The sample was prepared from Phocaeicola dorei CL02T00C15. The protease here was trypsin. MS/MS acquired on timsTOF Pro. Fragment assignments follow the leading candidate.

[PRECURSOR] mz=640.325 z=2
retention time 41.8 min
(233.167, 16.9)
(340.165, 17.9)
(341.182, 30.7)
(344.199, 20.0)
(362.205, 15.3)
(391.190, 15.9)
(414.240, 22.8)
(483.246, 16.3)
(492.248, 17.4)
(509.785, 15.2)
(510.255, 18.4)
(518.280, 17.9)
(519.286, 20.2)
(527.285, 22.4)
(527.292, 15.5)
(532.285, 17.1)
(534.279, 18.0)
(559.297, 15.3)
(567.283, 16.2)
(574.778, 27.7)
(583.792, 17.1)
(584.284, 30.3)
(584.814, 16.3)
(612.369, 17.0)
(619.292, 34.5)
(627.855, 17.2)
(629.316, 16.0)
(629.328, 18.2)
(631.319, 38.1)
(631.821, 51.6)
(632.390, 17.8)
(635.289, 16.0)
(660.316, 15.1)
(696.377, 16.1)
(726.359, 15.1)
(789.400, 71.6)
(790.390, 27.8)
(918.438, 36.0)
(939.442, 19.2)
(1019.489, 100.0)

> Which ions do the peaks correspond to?
y(3): 391.190
y(5): 619.292
y(7): 789.400
y(8): 918.438
y(9): 1019.489
y(9)²⁺: 510.255
y(10)²⁺: 583.792
b(3): 362.205
y(10)-H2O²⁺: 574.778
b(3)-H2O: 344.199
a(2): 233.167
prec-H2O²⁺: 631.319
prec-NH3²⁺: 631.821

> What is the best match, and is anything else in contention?
LFTEGLIDDEK (near certain, 99%)

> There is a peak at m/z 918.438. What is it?
m/z 918.438: y(8), the last 8 residues (EGLIDDEK), charge 1+.

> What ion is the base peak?
Peak at m/z 1019.489, assigned y(9): the last 9 residues (TEGLIDDEK), charge 1+.

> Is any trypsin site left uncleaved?
None were missed.

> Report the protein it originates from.
Beta-lactamase (cfxA, A0A4R4GF13), residues 211 to 221.